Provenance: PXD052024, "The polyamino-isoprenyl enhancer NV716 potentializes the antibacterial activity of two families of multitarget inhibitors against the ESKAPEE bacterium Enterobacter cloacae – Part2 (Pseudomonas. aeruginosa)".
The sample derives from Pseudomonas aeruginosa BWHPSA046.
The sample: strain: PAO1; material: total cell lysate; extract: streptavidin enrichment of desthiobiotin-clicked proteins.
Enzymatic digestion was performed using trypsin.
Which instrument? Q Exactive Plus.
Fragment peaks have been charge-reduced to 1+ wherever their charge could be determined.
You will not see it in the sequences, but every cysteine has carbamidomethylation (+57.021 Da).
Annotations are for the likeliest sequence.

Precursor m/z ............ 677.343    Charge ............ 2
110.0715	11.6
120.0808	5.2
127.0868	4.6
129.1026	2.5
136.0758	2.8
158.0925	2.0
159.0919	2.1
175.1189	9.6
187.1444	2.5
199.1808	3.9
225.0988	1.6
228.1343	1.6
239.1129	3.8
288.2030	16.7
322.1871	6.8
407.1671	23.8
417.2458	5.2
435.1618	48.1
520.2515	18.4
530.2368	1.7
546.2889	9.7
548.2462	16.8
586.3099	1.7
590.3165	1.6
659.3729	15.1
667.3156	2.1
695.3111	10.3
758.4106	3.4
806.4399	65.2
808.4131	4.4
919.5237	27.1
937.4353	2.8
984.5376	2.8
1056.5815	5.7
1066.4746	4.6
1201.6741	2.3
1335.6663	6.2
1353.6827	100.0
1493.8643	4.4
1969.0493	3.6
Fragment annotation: 175.1189 y1 +R; 288.2030 y2 +L; 417.2458 y3 +E; 546.2889 y4 +E; 659.3729 y5 +I; 806.4399 y6 +F; 919.5237 y7 +I; 1056.5815 y8 +H; 586.3099 y9(2+) +D; 435.1618 b4; 548.2462 b5 +I; 695.3111 b6 +F; 937.4353 b8 +IE; 1066.4746 b9 +E; 158.0925 y1-NH3; 530.2368 b5-H2O; 407.1671 a4; 520.2515 a5; 667.3156 a6; 1353.6827 precursor; 110.0715 imm. H; 120.0808 imm. F
ID: (-17.03)-QADHIFIEELR
Certainty: 99%
Elemental formula: C61H92N16O19 | Matched intensity: 87% | Backbone bonds with an ion: 9 of 10 | Protein: GMP synthase [glutamine-hydrolyzing] (guaA, Q9HXM6) | Measured neutral mass: 1352.671 Da